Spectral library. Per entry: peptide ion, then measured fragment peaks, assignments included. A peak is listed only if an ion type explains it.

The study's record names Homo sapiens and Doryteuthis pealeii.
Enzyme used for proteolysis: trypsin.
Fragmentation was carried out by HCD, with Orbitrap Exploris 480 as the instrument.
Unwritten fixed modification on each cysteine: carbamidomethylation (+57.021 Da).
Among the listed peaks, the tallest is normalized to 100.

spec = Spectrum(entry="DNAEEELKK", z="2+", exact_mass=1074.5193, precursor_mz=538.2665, ions={
    129.10: (100, "y1-18"),
    230.08: (76, "b2"),
    846.46: (57, "y7"),
    147.11: (42, "y1"),
    646.38: (42, "y5"),
    775.42: (30, "y6"),
    275.21: (22, "y2"),
    130.09: (21, "y1-17"),
    213.05: (18, "b2-17"),
    301.11: (15, "b3"),
    202.08: (14, "a2"),
    388.29: (13, "y3"),
    757.41: (12, "y6-18"),
    212.07: (12, "b2-18")
})
Estimated confidence: 0.99